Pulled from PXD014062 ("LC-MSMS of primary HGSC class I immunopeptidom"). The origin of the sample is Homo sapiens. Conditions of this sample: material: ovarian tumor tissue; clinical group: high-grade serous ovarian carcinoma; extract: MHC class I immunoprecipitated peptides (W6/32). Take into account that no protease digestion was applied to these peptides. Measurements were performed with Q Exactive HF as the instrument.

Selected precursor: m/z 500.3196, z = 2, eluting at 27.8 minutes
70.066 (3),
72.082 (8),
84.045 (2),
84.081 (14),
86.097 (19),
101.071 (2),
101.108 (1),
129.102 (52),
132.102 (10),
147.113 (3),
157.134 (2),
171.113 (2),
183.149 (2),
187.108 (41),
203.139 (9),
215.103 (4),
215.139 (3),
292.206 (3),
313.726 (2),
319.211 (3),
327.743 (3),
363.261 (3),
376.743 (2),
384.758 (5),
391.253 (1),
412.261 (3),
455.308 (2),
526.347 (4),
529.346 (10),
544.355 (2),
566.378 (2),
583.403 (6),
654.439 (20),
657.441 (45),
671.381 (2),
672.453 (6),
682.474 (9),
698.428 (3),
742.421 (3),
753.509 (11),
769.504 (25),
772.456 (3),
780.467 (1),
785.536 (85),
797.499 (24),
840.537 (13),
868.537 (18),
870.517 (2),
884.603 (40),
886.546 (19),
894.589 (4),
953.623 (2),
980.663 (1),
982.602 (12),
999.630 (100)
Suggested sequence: DVKKRAVAL
How sure: near certain
PTMs: none; Error: +1.0 ppm; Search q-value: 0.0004
Annotation: 999.630 -> prec | 785.536 -> y7 | 657.441 -> y6 | 187.108 -> a2 | 884.603 -> y8 | 769.504 -> a7 | 797.499 -> b7 | 86.097 -> Imm-L/I | 868.537 -> b8 | 84.081 -> Imm-K-NH3 | 840.537 -> a8 | 132.102 -> y1 | 529.346 -> y5 | 203.139 -> y2 | 72.082 -> Imm-V | 384.758 -> y7-NH3²⁺ | 215.103 -> b2 | 698.428 -> b6 | 455.308 -> KRAV internal | 171.113 -> AV internal | 101.108 -> Imm-K | 780.467 -> b7-NH3